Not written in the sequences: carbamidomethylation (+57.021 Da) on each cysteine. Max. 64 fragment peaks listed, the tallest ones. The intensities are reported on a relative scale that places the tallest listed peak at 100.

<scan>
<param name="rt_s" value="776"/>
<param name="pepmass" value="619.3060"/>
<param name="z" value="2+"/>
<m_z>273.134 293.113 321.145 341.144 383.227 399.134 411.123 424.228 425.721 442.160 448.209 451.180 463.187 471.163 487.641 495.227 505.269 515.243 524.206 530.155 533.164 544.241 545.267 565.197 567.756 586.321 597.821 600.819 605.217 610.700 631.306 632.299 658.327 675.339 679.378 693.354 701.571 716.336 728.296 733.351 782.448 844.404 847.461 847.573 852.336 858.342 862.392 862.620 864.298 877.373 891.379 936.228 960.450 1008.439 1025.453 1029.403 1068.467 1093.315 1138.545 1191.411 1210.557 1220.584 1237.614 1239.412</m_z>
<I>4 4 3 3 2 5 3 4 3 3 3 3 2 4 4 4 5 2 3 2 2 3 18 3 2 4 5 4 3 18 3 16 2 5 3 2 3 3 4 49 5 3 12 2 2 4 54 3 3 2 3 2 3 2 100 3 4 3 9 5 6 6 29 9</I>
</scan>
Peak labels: y5++ (273.13); internal YE (293.11); y4+ (448.21); b4+ (505.27); y5+ (545.27); y6+ (632.30); b6-H2O+ (675.34); b6+ (693.35); y7+ (733.35); y8+ (862.39); y9-NH3+ (1008.44); y9+ (1025.45); y10+ (1138.55); p+ (1237.61)
Possible identities:
1. VLYETSPGTDR, probability 0.99
PTMs: none
Molecular formula: C53H84N14O20
Precursor error: -1.0 ppm
Cleavages seen: 7 of 10
Neutral mass: 1236.597 Da
Order not shown by the fragments: G8-R11

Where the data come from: The sample derives from Phytophthora nicotianae. The sample: material: zoospore cell body membrane fraction; time: zoospore stage; medium: V8 liquid medium, then 2% water agar for 7 days, zoospores released in water; extract: membrane-enriched (Mem-PER), SDS-PAGE gel band in-gel tryptic digest. Peptides were produced with trypsin as the protease. Acquisition was done on timsTOF Pro.